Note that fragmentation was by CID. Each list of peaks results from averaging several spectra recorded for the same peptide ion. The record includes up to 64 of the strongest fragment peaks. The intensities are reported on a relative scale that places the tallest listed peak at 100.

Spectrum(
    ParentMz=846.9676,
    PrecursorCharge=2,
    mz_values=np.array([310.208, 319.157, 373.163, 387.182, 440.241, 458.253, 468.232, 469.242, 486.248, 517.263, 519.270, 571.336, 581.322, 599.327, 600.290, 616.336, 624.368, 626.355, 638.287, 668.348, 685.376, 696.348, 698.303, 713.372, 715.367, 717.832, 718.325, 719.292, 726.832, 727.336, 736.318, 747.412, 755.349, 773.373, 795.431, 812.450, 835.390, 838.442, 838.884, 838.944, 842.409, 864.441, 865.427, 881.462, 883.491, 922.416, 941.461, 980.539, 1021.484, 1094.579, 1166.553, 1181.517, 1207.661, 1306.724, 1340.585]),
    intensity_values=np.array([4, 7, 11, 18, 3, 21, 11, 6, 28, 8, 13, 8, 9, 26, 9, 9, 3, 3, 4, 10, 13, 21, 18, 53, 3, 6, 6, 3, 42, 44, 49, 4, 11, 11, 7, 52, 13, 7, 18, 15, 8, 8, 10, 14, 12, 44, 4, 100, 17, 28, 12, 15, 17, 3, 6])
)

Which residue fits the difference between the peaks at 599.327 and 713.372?
The gap amounts to 114.045; the matching residue is asparagine (N) at residue mass 114.043.

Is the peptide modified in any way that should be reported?
No, nothing to report.

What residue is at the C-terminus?
Lysine (K).

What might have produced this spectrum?
LSADVLNPAPVVQNQK - 0.99

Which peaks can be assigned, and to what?
373.163 = int SADV, 387.182 = b4, 458.253 = a5, 468.232 = b5-H2O, 469.242 = b5-H2O M+1, 486.248 = b5, 517.263 = y4, 571.336 = a6, 581.322 = b6-H2O, 599.327 = b6, 616.336 = y5, 685.376 = a7, 696.348 = b7-NH3, 713.372 = b7, 795.431 = y7-NH3, 812.450 = y7, 838.442 = p-NH3++, 864.441 = b9-NH3, 881.462 = b9, 883.491 = y8, 980.539 = y9, 1094.579 = y10, 1207.661 = y11, 1306.724 = y12

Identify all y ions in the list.
y4, y5, y7, y8, y9, y10, y11 and y12.

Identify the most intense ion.
m/z 980.539: y9, the last 9 residues (PAPVVQNQK), charge 1+.

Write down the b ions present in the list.
b4, b5, b6, b7 and b9.

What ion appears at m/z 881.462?
m/z 881.462, ion b9, the first 9 residues (LSADVLNPA), charge 1+.